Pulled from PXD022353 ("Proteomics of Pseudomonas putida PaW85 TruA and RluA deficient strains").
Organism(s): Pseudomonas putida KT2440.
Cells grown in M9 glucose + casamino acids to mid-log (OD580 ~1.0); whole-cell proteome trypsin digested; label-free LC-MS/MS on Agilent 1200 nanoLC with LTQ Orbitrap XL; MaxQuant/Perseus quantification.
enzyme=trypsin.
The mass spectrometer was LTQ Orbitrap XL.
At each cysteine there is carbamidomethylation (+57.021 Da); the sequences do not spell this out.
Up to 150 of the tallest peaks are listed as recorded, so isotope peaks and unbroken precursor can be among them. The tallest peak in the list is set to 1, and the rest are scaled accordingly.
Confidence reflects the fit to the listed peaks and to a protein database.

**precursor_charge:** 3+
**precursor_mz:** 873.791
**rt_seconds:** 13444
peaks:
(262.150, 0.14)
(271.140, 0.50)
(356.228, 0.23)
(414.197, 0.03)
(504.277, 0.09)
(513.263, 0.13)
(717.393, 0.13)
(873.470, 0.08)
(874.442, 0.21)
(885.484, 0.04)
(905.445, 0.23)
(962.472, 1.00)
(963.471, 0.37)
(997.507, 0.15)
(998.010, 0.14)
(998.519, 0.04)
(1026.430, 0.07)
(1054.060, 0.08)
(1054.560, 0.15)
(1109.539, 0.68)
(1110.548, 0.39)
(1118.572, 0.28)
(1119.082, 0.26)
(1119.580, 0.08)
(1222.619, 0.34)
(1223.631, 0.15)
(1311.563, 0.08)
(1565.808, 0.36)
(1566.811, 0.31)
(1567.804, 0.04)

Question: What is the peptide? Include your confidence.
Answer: VGNIEIANDKPFVLFGGMNVLESR
Certainty: 0.99

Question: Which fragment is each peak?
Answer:
| m/z | ion |
|---|---|
| 262.15 | y2 |
| 271.14 | b3 |
| 414.20 | int. GNIE |
| 504.28 | y4 |
| 513.26 | b5 |
| 717.39 | y6 |
| 905.45 | y8 |
| 962.47 | y9 |
| 963.47 | y9 13C |
| 997.51 | y18++ |
| 998.01 | y18++ 13C |
| 998.52 | y18++ 13C2 |
| 1054.06 | y19++ |
| 1054.56 | b10 |
| 1109.54 | y10 |
| 1110.55 | y10 13C |
| 1118.57 | y20++ |
| 1119.08 | y20++ 13C |
| 1119.58 | y20++ 13C2 |
| 1222.62 | y11 |
| 1223.63 | y11 13C |
| 1565.81 | y14 |
| 1566.81 | y14 13C |
| 1567.80 | y14 13C2 |

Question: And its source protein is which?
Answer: 2-dehydro-3-deoxyphosphooctonate aldolase 1 (kdsA1, Q88MG0), residues 8 to 31.